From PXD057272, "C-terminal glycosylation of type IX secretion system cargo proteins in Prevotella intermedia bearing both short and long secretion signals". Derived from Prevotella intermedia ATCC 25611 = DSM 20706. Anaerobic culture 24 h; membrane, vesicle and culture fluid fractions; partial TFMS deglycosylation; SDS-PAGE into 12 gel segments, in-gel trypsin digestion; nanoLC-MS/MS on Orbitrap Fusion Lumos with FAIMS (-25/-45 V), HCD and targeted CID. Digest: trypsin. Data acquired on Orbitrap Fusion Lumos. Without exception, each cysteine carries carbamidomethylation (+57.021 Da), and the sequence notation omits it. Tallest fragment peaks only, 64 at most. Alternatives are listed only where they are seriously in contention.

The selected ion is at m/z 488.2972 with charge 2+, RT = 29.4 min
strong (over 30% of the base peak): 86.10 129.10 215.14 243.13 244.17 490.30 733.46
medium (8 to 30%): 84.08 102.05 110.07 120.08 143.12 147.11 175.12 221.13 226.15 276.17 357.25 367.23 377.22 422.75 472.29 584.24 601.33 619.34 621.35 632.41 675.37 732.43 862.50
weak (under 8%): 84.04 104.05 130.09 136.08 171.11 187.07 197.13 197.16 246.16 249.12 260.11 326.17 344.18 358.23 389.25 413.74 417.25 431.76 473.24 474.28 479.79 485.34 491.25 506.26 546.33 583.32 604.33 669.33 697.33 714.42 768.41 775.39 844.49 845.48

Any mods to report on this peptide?
No, none to report.

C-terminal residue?
Lysine, K.

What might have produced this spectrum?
{"LETFKIPK": "99%"}

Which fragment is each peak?
y(1) 147.11, y(2) 244.17, y(3) 357.25, y(4) 485.34, y(5) 632.41, y(6) 733.46, y(6)++ 367.23, y(7) 862.50, y(7)++ 431.76, b(2) 243.13, b(3) 344.18, b(4) 491.25, b(5) 619.34, b(6) 732.43, y(1)-H2O 129.10, y(1)-NH3 130.09, y(2)-H2O 226.15, y(6)-H2O++ 358.23, y(7)-H2O 844.49, y(7)-NH3 845.48, y(7)-H2O++ 422.75, b(3)-H2O 326.17, b(4)-H2O 473.24, b(5)-H2O 601.33, b(6)-H2O 714.42, a(2) 215.14, int TF-CO 221.13, int TF 249.12, int FK 276.17, int TFK 377.22, int FKI 389.25, int TFKI 490.30, int ETFK 506.26, imm. E-H2O 84.04, imm. K-NH3 84.08, imm. L/I 86.10, imm. E 102.05, imm. F 120.08

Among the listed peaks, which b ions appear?
b2, b3, b4, b5 and b6.

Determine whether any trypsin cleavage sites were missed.
Yes, 1; the enzyme did not cut after K5.